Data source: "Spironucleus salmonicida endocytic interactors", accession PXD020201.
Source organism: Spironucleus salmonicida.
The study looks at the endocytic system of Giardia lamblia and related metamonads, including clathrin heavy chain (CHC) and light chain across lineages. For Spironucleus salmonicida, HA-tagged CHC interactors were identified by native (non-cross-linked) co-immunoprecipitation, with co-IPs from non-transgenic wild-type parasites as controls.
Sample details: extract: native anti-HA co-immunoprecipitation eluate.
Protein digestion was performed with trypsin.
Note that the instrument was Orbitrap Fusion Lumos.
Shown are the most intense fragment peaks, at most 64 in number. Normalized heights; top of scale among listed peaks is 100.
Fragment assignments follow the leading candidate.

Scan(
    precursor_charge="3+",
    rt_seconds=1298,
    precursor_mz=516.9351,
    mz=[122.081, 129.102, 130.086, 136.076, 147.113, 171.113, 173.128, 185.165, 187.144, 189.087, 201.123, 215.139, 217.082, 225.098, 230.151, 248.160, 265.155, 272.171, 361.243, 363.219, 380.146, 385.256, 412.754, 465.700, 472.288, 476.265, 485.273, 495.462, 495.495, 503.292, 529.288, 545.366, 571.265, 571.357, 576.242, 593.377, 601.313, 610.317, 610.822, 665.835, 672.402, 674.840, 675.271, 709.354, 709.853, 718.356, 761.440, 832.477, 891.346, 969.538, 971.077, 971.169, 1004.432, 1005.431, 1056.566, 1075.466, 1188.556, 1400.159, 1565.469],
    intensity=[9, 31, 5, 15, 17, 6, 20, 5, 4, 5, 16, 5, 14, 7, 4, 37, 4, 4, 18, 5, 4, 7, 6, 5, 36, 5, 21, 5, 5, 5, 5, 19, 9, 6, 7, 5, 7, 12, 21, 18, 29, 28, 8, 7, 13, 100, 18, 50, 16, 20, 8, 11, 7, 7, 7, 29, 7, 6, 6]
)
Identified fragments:
y13 2+	718.356
y8	832.477
y2	248.160
y1-H2O	129.102
y12 2+	674.840
y9 2+	485.273
y9	969.538
a2	173.128
y5	545.366
y7	761.440
y12-H2O 2+	665.835
y3	361.243
y1	147.113
b2	201.123
immonium Y	136.076
internal SE	217.082
y11 2+	610.317
b11	1188.556
y13-H2O 2+	709.354
b9 13C	1005.431
b9	1004.432
internal SH	225.098
y11-H2O 2+	601.313
y10	1056.566
internal SE-CO	189.087
y9-H2O 2+	476.265
y1-NH3	130.086
internal LT	215.139
internal SEY	380.146
internal LT-CO	187.144
y2-H2O	230.151
Plausible peptides: {"ISEYSHATDLALTK": 0.99}
Monoisotopic mass: 1547.7831 Da | Precursor mass error: +0.2 ppm | Intensity explained: 66% | Bond coverage: 11 of 13 | Protein's organism: Spironucleus salmonicida | Order taken from the database: T8-D9, L10-A11